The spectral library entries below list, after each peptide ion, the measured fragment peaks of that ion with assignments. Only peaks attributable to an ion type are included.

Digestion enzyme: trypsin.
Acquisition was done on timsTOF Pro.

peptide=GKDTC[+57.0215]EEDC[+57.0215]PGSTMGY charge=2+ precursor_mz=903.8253
<pre>
370.138|15 [y3+]
471.183|20 [y4+]
668.730|17 [b12++]
691.261|18 [b6+]
710.247|12 [b13-H2O++]
710.754|14 [b13-NH3++]
712.286|100 [y7+]
775.770|12 [b14-H2O++]
776.272|18 [b14-NH3++]
784.778|29 [b14++]
804.291|12 [b15-H2O++]
804.776|11 [b15-NH3++]
813.291|18 [b15++]
872.313|19 [y8+]
894.825|9 [p-H2O++]
895.313|16 [p-NH3++]
935.330|43 [b8+]
987.349|9 [y9+]
1095.367|29 [b9+]
</pre>
Posterior probability: 99%

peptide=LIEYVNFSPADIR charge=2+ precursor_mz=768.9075
<pre>
356.211|32 [b3+]
403.197|10 [FSPA internal]
505.258|29 [IEYV internal]
571.316|36 [y5+]
618.345|47 [b5+]
658.344|73 [y6+]
805.415|43 [y7+]
901.440|10 [y8-H2O+]
919.456|100 [y8+]
1018.521|48 [y9+]
1181.584|12 [y10+]
</pre>
Posterior probability: 90%

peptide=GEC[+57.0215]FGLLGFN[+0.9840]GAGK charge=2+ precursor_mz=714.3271
<pre>
319.102|5 [a3+]
329.087|4 [b3-H2O+]
332.189|9 [y4+]
347.097|29 [b3+]
365.123|15 [C[+57.0215]FG internal]
447.214|35 [y5+]
478.207|9 [C[+57.0215]FGL internal]
523.189|6 [a5+]
533.172|4 [b5-H2O+]
551.184|12 [b5+]
594.284|18 [y6+]
621.295|7 [y12++]
621.799|10 [y12++ iso1]
636.275|14 [a6+]
646.256|5 [b6-H2O+]
651.303|100 [y7+]
664.269|13 [b6+]
749.357|11 [a7+]
764.383|88 [y8+]
777.353|5 [b7+]
877.472|13 [y9+]
934.488|67 [y10+]
1081.556|30 [y11+]
1241.586|5 [y12+]
</pre>
Posterior probability: 98%